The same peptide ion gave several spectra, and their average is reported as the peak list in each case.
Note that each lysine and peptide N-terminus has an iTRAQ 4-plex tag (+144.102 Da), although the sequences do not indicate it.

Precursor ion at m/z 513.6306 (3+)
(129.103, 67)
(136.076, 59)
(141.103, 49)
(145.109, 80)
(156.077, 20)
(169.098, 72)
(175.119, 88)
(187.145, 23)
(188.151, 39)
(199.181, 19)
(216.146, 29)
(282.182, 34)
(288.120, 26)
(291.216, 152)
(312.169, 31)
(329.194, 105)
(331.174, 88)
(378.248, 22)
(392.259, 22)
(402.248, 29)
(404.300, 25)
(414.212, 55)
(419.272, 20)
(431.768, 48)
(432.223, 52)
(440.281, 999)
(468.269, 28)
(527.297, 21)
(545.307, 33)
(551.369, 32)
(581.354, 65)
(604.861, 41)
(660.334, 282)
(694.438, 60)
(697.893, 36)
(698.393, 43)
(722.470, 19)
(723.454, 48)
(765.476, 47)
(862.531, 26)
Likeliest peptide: ADTLDPALLRPGR
ID confidence: secure
Formula: C64[13C]3H115N20[15N]O20
Theoretical neutral mass: 1537.8698 Da
Order not shown by the fragments: P6-R10, P11-G12
Fragment assignments: y1 (175.119) | y3 (329.194) | y8²⁺ (440.281) | y11²⁺ (604.861) | b1 (216.146) | b2 (331.174) | b3 (432.223) | b4 (545.307) | b5 (660.334) | y3-NH3 (312.169) | y4-NH3 (468.269) | y5-NH3 (581.354) | y6-NH3 (694.438) | y7-NH3 (765.476) | y8-NH3 (862.531) | y8-NH3²⁺ (431.768) | b3-H2O (414.212) | b4-H2O (527.297) | a1 (188.151) | int(PA-CO) (141.103) | int(PA) (169.098) | int(PAL) (282.182) | int(PALLR) (551.369) | intact tag (145.109)

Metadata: Derived from Plasmodium falciparum. The fragmentation method was HCD.